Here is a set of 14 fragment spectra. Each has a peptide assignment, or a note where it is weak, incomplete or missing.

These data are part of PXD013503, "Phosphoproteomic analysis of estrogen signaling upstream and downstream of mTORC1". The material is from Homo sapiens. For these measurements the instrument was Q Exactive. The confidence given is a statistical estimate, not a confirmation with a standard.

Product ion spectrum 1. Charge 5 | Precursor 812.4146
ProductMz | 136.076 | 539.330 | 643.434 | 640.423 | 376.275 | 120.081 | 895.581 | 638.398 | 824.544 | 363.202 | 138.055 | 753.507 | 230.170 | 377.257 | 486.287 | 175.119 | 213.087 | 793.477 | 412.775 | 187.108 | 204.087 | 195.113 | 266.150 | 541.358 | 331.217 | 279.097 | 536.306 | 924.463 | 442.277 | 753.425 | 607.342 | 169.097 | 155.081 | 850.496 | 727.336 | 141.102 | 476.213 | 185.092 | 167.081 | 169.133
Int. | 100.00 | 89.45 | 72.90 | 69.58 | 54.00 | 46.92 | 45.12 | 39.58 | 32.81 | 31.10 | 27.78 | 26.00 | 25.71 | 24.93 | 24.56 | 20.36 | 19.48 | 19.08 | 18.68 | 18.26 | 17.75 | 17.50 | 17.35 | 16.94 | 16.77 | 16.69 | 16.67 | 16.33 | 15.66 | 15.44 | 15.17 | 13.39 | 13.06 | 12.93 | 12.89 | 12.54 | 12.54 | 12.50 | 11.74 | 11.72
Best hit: no confident match

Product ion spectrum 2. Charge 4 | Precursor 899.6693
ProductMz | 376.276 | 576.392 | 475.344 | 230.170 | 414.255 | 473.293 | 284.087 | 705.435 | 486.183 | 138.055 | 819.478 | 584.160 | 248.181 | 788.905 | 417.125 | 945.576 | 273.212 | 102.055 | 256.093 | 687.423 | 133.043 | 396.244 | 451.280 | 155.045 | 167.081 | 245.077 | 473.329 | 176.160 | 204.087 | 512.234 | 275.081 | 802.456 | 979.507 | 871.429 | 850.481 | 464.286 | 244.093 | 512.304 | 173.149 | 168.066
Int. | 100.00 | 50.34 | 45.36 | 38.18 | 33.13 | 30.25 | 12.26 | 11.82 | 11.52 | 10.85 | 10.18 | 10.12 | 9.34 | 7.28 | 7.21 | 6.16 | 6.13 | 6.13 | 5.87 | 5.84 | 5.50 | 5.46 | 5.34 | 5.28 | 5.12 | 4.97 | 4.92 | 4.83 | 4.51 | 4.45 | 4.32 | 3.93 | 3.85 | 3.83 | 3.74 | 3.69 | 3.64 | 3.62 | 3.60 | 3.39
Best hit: no reliable match

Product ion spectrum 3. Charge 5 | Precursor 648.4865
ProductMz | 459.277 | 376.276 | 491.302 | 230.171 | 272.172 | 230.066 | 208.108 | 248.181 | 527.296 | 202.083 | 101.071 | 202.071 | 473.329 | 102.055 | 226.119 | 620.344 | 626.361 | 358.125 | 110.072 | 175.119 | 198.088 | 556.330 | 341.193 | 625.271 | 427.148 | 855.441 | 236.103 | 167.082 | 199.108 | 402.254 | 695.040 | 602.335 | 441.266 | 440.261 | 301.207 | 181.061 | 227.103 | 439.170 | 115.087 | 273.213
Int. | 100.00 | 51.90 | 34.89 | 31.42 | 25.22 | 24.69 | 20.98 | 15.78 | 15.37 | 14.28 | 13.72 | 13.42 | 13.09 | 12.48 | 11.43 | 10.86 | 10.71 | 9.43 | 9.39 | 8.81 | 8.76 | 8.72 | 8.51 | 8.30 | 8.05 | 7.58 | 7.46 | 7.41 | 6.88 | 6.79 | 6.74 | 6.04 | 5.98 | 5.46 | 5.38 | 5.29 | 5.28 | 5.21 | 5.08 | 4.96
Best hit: no confident match

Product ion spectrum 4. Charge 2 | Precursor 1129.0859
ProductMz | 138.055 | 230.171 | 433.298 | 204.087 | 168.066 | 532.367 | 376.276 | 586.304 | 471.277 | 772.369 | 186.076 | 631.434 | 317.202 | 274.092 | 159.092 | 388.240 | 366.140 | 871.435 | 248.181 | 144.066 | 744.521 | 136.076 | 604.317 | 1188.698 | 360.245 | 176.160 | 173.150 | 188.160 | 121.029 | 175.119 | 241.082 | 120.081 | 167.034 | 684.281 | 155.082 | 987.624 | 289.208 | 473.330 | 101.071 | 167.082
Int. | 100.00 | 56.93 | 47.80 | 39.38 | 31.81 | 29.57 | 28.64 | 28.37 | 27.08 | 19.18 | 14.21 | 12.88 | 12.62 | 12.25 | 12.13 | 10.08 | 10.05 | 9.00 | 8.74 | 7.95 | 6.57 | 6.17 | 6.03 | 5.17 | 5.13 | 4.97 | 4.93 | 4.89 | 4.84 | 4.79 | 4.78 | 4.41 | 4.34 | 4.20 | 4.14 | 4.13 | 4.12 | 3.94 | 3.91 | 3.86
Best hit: [TMT6plex]-SAT[Phospho]DADVVNSGWLVVGK[TMT6plex] isolated at M+1
Est. probability: 98%
Explained intensity: 53%
Peak annotations:
ion	m/z
tag ion	230.171
y2	433.298
y3	532.367
y1	376.276
b4-H3PO4	586.304
b3-H3PO4	471.277
b6-H3PO4	772.369
y4	631.434
b1	317.202
immonium W	159.092
b2	388.240
b7-H3PO4	871.435
y5	744.521
y9	1188.698
a2	360.245
b4	684.281
y7	987.624
a1	289.208

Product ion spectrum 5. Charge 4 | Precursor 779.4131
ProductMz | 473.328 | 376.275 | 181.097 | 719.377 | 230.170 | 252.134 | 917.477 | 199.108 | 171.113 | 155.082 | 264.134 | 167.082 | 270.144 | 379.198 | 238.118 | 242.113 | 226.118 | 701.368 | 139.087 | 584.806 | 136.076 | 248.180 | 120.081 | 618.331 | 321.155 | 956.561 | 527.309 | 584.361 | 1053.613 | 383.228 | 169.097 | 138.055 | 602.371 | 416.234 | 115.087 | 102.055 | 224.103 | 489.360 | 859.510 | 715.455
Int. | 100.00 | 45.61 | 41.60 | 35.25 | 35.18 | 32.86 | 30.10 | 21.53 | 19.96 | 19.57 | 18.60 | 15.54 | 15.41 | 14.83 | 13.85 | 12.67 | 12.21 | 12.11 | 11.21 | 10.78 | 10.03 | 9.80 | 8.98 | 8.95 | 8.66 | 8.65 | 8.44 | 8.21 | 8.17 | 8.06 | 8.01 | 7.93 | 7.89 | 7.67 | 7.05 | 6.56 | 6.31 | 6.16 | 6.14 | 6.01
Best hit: no peptide assigned

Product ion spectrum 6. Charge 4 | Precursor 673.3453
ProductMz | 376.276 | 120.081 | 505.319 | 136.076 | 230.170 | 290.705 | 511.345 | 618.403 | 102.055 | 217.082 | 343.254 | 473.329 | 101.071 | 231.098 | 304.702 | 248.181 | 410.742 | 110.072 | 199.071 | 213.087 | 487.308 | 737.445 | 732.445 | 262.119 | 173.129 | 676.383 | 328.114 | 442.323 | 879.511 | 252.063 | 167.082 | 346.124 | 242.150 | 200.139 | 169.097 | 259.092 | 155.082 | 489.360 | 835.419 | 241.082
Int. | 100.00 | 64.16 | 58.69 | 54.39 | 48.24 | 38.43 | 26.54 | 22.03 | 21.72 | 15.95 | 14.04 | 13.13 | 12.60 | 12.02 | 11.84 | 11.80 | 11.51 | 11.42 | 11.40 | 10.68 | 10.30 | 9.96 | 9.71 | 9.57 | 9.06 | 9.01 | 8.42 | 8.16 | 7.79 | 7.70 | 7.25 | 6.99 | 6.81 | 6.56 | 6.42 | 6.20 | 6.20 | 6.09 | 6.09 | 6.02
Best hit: [TMT6plex]-LVS[Phospho]PETEASEESLQFNLEK[TMT6plex] isolated at M+2
Est. probability: 98%
Explained intensity: 71%
Peak annotations:
ion	m/z
y1	376.276
immonium F	120.081
y2	505.319
tag ion	230.170
b3-H3PO4	511.345
y3	618.403
immonium E	102.055
SE internal	217.082
b1	343.254
immonium Q	101.071
ET internal	231.098
SE-H2O internal	199.071
ET-H2O internal	213.087
y2-H2O	487.308
b5-H3PO4	737.445
y4	732.445
FN internal	262.119
SEE-H2O internal	328.114
b2	442.323
y5	879.511
SEE internal	346.124
LQ internal	242.150
EE internal	259.092
b5	835.419
EE-H2O internal	241.082

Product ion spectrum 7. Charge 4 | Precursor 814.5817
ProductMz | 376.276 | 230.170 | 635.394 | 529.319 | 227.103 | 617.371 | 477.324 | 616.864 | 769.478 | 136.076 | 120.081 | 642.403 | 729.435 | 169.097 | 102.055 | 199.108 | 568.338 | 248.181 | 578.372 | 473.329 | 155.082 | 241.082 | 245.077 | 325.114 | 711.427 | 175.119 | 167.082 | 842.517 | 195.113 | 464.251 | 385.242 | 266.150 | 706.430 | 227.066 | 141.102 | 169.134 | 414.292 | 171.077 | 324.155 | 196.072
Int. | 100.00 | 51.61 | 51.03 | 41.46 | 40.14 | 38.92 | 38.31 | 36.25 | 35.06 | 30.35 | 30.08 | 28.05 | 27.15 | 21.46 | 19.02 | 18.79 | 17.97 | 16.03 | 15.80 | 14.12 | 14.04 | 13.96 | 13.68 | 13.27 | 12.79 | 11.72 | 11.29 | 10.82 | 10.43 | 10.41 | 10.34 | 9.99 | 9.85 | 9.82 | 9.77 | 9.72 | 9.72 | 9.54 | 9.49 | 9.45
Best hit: unknown

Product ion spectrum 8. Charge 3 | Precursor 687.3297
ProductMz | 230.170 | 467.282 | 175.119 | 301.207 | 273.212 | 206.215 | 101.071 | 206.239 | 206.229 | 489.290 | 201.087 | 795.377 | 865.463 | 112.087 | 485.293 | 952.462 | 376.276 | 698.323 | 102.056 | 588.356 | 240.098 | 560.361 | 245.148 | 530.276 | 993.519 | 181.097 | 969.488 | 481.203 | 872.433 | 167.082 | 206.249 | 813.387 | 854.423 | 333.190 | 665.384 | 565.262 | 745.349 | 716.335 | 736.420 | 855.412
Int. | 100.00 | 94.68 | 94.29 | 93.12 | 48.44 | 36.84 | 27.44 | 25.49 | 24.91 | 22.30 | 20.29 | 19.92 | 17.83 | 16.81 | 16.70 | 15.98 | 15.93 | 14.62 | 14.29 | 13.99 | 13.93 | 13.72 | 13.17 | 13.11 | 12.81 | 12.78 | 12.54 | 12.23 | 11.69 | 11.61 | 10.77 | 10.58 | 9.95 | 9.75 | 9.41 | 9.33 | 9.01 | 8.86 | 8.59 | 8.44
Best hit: [TMT6plex]-APS[Phospho]PTAEQPPGGGDSARR
Est. probability: 95%
Mass error: -0.7 ppm | Explained intensity: 71%
Peak annotations:
ion	m/z
tag ion	230.170
b3-H3PO4	467.282
y1	175.119
b1	301.207
a1	273.212
immonium Q	101.071
y4	489.290
AE internal	201.087
b7-H3PO4	865.463
immonium R-NH3	112.087
y10-NH3	952.462
immonium E	102.056
y4++	245.148
b8-H3PO4	993.519
y10	969.488
PPGGGD internal	481.203
y9	872.433
y9-H2O	854.423
b5-H3PO4	665.384
b3	565.262
b5-H2O	745.349
b6-H3PO4	736.420
y9-NH3	855.412

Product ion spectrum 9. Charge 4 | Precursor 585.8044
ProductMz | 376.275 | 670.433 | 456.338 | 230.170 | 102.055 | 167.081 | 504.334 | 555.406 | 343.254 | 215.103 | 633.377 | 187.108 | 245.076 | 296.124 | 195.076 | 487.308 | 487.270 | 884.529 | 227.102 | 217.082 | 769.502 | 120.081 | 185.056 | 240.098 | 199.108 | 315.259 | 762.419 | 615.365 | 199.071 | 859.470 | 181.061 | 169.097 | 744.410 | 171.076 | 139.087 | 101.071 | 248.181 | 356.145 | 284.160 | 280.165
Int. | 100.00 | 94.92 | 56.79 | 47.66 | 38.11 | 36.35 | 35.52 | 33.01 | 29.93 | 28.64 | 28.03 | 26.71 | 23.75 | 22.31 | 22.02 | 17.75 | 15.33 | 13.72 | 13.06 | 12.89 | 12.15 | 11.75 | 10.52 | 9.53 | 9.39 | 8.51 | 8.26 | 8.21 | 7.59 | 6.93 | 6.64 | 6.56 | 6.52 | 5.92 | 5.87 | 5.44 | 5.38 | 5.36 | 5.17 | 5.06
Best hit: [TMT6plex]-LLVDVDESTLS[Phospho]PEEQK[TMT6plex]
Est. probability: 60%
Alternative assignments: [TMT6plex]-LLVDVDES[Phospho]TLSPEEQK[TMT6plex] - 25%; [TMT6plex]-LLVDVDEST[Phospho]LSPEEQK[TMT6plex] - 15%
Peak annotations for the leading candidate:
ion	m/z
y1	376.275
b4	670.433
b2	456.338
tag ion	230.170
immonium E	102.055
y2	504.334
b3	555.406
b1	343.254
VD internal	215.103
y3	633.377
VD-CO internal	187.108
DE internal	245.076
y2-NH3	487.308
b6	884.529
PE internal	227.102
ES internal	217.082
b5	769.502
PE-CO internal	199.108
a1	315.259
y4	762.419
y3-H2O	615.365
ES-H2O internal	199.071
y5	859.470
y4-H2O	744.410
immonium Q	101.071
PEE internal	356.145

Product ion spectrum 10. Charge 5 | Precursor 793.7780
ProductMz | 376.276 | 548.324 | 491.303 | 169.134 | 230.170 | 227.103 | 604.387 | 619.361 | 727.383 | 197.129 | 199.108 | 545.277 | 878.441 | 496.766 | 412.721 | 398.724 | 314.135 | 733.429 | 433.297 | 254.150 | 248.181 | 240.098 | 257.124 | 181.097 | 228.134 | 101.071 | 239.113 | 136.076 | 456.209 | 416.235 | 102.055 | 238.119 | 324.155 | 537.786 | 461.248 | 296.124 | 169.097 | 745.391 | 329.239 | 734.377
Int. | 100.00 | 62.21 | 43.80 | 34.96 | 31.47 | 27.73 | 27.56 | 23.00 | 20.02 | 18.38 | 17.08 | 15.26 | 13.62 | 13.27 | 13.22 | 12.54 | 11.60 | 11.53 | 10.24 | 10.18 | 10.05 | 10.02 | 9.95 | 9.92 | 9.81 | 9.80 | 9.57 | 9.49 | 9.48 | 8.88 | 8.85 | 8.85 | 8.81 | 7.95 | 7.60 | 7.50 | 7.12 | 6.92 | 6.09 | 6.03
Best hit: unknown

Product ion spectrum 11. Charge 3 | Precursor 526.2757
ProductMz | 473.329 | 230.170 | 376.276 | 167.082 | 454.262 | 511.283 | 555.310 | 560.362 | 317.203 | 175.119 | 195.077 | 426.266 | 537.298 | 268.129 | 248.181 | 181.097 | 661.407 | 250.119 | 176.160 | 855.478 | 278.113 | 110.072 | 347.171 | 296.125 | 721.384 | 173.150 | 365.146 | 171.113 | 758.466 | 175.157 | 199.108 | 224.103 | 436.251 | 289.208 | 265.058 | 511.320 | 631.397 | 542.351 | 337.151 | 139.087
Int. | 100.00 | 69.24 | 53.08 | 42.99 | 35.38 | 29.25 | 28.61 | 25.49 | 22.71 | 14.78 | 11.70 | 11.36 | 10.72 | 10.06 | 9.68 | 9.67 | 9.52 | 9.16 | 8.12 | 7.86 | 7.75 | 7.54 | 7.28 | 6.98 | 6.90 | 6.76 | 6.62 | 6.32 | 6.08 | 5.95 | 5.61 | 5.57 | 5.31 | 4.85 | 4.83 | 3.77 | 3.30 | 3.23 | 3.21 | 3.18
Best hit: [TMT6plex]-SHTPS[Phospho]PTSPK[TMT6plex]
Est. probability: 98%
Mass error: -0.7 ppm | Explained intensity: 68%
Peak annotations:
ion	m/z
y2	473.329
tag ion	230.170
y1	376.276
b2	454.262
b3	555.310
y3	560.362
b1	317.203
a2	426.266
b3-H2O	537.298
TP-H2O internal	181.097
y4	661.407
immonium H	110.072
b5-H3PO4	721.384
TP-CO internal	171.113
y5	758.466
TP internal	199.108
b2-H2O	436.251
a1	289.208
PS[Phospho] internal	265.058
y3-H2O	542.351

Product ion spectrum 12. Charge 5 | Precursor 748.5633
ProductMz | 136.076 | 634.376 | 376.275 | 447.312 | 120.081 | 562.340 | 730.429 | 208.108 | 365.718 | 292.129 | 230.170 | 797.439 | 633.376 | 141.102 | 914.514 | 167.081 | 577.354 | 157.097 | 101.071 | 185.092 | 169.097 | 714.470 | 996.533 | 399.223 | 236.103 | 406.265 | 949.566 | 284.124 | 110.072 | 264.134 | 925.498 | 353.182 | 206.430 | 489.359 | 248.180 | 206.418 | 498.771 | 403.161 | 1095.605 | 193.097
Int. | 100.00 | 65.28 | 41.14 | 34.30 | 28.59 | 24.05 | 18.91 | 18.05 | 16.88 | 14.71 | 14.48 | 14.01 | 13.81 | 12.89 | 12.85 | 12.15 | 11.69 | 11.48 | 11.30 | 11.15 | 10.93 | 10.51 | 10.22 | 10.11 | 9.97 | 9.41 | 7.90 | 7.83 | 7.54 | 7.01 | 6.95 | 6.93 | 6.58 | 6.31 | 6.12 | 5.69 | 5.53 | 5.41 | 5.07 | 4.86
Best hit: no confident match

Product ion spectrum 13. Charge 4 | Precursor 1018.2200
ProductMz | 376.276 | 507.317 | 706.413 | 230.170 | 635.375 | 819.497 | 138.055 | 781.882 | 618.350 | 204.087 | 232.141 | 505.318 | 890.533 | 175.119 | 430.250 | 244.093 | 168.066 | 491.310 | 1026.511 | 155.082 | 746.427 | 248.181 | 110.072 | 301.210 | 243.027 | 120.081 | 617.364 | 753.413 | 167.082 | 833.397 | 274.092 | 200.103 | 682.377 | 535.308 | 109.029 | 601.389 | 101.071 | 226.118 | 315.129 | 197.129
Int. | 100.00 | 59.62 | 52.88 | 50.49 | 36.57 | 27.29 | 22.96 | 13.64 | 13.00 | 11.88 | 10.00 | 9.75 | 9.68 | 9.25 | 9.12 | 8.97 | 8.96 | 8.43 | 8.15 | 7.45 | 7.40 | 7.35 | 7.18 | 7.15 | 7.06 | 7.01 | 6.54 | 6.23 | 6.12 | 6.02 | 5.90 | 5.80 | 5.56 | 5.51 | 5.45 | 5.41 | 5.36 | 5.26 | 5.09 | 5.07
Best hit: unidentified

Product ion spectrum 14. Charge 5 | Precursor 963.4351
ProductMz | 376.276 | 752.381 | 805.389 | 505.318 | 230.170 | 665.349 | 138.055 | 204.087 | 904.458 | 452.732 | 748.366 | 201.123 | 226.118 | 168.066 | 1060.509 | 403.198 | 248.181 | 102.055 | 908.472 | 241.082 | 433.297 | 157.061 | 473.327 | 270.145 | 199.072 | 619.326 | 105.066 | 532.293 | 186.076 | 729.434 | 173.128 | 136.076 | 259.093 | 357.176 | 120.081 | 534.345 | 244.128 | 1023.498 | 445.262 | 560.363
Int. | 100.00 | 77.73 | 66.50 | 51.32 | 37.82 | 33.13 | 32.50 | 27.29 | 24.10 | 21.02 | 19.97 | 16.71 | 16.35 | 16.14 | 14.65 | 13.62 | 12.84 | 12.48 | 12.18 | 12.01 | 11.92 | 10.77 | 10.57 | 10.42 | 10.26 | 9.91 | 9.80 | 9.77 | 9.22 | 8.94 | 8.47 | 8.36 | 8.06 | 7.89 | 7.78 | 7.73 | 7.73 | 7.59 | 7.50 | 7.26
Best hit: no reliable match